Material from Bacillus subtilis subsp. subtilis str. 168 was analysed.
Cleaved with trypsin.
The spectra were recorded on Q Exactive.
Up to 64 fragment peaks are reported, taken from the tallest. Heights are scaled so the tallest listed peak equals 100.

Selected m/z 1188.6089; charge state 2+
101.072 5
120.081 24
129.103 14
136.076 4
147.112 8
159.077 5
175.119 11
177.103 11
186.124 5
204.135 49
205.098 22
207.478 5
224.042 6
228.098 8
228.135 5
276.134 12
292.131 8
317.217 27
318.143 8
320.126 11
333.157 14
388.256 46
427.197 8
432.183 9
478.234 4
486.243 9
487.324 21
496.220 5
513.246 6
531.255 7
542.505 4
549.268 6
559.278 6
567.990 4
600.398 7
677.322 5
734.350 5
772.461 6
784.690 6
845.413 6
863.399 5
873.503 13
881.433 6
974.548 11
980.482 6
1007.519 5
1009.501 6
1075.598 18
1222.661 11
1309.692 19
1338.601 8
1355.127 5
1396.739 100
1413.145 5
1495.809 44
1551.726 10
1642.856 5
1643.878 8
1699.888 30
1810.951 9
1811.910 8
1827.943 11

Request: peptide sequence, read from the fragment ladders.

The precursor ion at m/z 1188.6089 carries charge 2+, so its neutral mass is 2375.203 Da.

Here is the y series, read from the C-terminus and starting from water plus a proton (19.018):
y1 147.112: +128.094 = K
y2 204.135: +57.023 = G
y3 317.217: +113.082 = L/I
y4 388.256: +71.039 = A
y5 487.324: +99.068 = V
y6 600.398: +113.074 = L/I
y8 772.461: +172.063 = maybe D + G; order not shown
y9 873.503: +101.042 = T
y10 974.548: +101.045 = T
y11 1075.598: +101.050 = T
y12 1222.661: +147.063 = F
y13 1309.692: +87.031 = S
y14 1396.739: +87.047 = S
y15 1495.809: +99.070 = V
y17 1699.888: +204.079 = maybe F + G; order not shown
y18 1827.943: +128.055 = Q
Step from the final y ion to the whole peptide (MH+): 548.27 = an unread stretch

The b ions, taken from the N-terminus, build up from a proton (1.007):
b2 205.098: +204.091 = maybe F + G; order not shown
b3 276.134: +71.036 = A
b ion 549.268: +273.134 = an unread stretch
b ion 677.322: +128.054 = Q
b ion 734.350: +57.028 = G
b ion 980.482: +246.132 = maybe F + V; order not shown

Between the cleavages of b 734.350 and y 1495.809, by the precursor mass: 147.06 = F

These singly charged ions give only part of the sequence: <gap 204.091>A<gap 273.134>QGFVSSFTTT<gap 172.063>LVALGK. L stands for leucine or isoleucine, which have the same mass.

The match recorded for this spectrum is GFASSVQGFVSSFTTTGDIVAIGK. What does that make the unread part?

Gap 204.091 -> GF (204.090)
Gap 273.134 -> SSV (273.132)
Gap 172.063 -> GD (172.048)
Calculated mass 2375.201 Da; observed 2375.203 Da.

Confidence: 0.99
Assigned peaks: imm Q at 101.072, imm F at 120.081, y1-H2O at 129.103, y1 at 147.112, int AS at 159.077, a2 at 177.103, y2-H2O at 186.124, y2 at 204.135, b2 at 205.098, int VQ at 228.135, b3 at 276.134, y3 at 317.217, int QGF at 333.157, y4 at 388.256, b5-H2O at 432.183, y5 at 487.324, b6-H2O at 531.255, b6 at 549.268, y6 at 600.398, b7 at 677.322, b8 at 734.350, y8 at 772.461, b9-H2O at 863.399, y9 at 873.503, y10 at 974.548, b10 at 980.482, y20++ at 1007.519, y11 at 1075.598, y12 at 1222.661, y13 at 1309.692, y14 at 1396.739, y15 at 1495.809, y16 at 1642.856, y17 at 1699.888, y18-NH3 at 1810.951, y18 at 1827.943